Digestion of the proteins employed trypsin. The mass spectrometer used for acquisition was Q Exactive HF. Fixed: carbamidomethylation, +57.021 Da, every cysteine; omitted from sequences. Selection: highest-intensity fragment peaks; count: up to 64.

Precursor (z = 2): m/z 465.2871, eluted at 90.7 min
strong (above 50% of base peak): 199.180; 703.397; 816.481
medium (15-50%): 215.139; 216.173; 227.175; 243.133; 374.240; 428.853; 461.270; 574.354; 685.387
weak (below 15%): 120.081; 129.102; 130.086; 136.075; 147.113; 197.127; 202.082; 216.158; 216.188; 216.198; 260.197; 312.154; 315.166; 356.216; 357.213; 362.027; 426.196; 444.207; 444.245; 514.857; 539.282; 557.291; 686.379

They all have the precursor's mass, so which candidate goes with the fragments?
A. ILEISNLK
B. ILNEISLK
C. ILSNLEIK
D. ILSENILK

Select A (ILEISNLK).

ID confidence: very strong, 99%
Ions assigned: {"129.102": "y1-H2O", "130.086": "y1-NH3", "147.113": "y1", "199.180": "a2", "202.082": "internal SN", "215.139": "internal LE-CO", "227.175": "b2", "243.133": "internal LE", "260.197": "y2", "315.166": "internal ISN", "356.216": "b3", "357.213": "y3-NH3", "374.240": "y3", "444.207": "internal EISN", "444.245": "y4-NH3", "461.270": "y4", "574.354": "y5", "685.387": "y6-H2O", "703.397": "y6", "816.481": "y7"}